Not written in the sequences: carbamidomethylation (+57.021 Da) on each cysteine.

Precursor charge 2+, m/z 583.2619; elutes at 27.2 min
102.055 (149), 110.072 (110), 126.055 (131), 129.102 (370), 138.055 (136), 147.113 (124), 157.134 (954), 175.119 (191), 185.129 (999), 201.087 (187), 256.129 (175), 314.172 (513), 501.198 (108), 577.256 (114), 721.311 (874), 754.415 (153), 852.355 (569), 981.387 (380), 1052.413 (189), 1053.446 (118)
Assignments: 175.119 is y1 +R, 577.256 is y5, 721.311 is y7 +GS, 852.355 is y8 +M, 981.387 is y9 +E, 1052.413 is y10 +A, 185.129 is b2 +IA, 314.172 is b3 +E, 157.134 is a2, 201.087 is int AE, 102.055 is E immonium
Proposed peptides:
1. IAEMGSTDADR (near certain, 99%)
Elemental formula: C45H76N14O20S; Calculated monoisotopic mass: 1164.5081 Da; Error: +1.0 ppm; Matched intensity: 78%; Cleavages seen: 6 of 10; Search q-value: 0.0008; Neutral mass: 1164.509 Da; Order taken from the database: G5-S6, T7-D10

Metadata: The proteins were cleaved with trypsin. Note that the data were acquired on Q Exactive HF with HCD fragmentation.